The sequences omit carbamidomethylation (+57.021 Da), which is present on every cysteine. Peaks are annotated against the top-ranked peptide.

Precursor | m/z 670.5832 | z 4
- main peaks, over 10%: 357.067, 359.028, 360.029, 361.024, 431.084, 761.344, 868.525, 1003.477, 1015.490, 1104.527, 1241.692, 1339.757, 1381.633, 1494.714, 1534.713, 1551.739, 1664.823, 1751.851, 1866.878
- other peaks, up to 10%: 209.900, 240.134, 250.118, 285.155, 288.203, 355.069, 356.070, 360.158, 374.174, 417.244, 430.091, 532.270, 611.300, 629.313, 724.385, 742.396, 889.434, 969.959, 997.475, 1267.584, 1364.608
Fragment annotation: 288.203 y2, 417.244 y3, 532.270 y4, 761.344 y6, 889.434 y7, 1003.477 y8, 1104.527 y9, 1267.584 y10, 1381.633 y11, 1494.714 y12, 1551.739 y13, 1664.823 y14, 1751.851 y15, 1866.878 y16, 629.313 b5, 742.396 b6, 1015.490 b9, 1364.608 y11-NH3, 1534.713 y13-NH3, 240.134 b2-H2O, 611.300 b5-H2O, 724.385 b6-H2O, 997.475 b9-H2O, 285.155 int. GIN
Likeliest peptide: EKLEEIADSLGINYTNKNDDELR
Probability: 0.99
Modified residues: none; Formula: C113H183N31O44; Calculated monoisotopic mass: 2678.3035 Da; Intensity explained: 62%; Backbone bonds with an ion: 16 of 22; Organism: Nitrososphaera viennensis; Residues whose order the peaks leave open: E1-E5, N18-D19, L22-R23

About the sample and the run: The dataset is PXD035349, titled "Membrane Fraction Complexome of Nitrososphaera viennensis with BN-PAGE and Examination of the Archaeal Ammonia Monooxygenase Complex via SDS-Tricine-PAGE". The biological source of the sample is Nitrososphaera viennensis EN76. Conditions of this sample: strain: EN76; material: membrane fraction; medium: freshwater medium with ammonium chloride and pyruvate; setting: continuous bioreactor culture; extract: n-dodecyl-beta-D-maltoside solubilised membrane proteins, gel bands. Proteins were proteolysed with trypsin. Spectrometer: Q Exactive HF. Fragment m/z values are singly charged equivalents where a charge could be assigned, and as recorded otherwise.